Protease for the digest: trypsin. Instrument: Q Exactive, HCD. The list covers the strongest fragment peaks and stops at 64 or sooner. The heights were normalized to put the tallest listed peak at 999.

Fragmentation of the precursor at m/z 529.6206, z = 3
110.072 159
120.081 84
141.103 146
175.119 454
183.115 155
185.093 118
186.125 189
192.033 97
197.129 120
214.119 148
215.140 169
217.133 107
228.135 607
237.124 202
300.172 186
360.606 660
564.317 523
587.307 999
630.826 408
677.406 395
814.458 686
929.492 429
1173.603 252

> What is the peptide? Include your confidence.
INVSPFDHLFLER
Posterior probability: 99%

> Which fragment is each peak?
m/z 587.307: y9^2+
m/z 814.458: y6
m/z 228.135: b2
m/z 564.317: y4
m/z 175.119: y1
m/z 929.492: y7
m/z 630.826: y10^2+
m/z 677.406: y5
m/z 1173.603: y9
m/z 186.125: int. NV-28
m/z 110.072: H immonium
m/z 214.119: int. NV
m/z 185.093: int. SP
m/z 120.081: F immonium

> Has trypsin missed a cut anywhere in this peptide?
Missed sites: 0.

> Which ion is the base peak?
mz=587.307; ion=y9^2+; description=the last 9 residues (PFDHLFLER), charge 2+